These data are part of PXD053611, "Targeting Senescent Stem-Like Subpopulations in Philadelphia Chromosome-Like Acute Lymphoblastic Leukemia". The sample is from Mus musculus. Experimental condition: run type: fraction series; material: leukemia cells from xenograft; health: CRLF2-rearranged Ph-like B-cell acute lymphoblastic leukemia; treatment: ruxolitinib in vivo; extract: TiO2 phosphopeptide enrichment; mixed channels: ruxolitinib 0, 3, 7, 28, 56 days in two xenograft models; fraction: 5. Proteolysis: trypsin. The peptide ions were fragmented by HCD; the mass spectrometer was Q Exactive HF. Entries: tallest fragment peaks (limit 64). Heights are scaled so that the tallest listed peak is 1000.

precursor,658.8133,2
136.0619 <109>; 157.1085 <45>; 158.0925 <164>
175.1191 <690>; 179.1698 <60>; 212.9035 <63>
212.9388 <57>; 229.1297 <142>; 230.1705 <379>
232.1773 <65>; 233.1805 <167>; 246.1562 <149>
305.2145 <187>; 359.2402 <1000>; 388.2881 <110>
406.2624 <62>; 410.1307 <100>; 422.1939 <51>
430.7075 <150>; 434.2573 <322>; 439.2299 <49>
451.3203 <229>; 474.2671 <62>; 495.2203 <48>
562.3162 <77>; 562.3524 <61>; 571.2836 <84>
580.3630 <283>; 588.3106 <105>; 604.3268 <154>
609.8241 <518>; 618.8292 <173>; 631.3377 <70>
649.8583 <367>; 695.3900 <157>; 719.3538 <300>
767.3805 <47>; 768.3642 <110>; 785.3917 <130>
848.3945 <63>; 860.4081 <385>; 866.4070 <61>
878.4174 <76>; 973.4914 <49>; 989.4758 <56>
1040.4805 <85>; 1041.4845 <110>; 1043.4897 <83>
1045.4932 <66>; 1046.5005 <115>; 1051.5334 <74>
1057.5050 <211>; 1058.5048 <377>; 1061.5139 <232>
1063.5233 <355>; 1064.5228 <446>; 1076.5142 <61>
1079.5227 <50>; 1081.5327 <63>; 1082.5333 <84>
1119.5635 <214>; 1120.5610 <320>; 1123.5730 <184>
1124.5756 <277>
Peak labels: y1 +R = 175.1191, y2 +A = 246.1562, y3 +I = 359.2402, y4 +D = 474.2671, y5 +N = 588.3106, b1 +[+304.2071]-E = 434.2573, b2 +Q = 562.3162, y1-18 = 157.1085, y1-17 = 158.0925, y2-17 = 229.1297, y5-17 = 571.2836, y7-98 = 785.3917, b3-98 = 631.3377, b5-98 = 860.4081, b6-98 = 973.4914, a1 = 406.2624, p-98(2+) = 609.8241, whole tag = 305.2145
Potential peptides:
1. [+304.2071]-EQS[+79.9663]NDIAR, 99%
Modifications: a TMTpro tag on the N-terminus and phosphorylation on S3
Calculated monoisotopic mass: 1315.6094 Da
Mass error: +2.0 ppm
Bond coverage: 7 of 7
Species: Mus musculus
Precursor neutral mass: 1315.612 Da
Order not fixed by the main ion series: none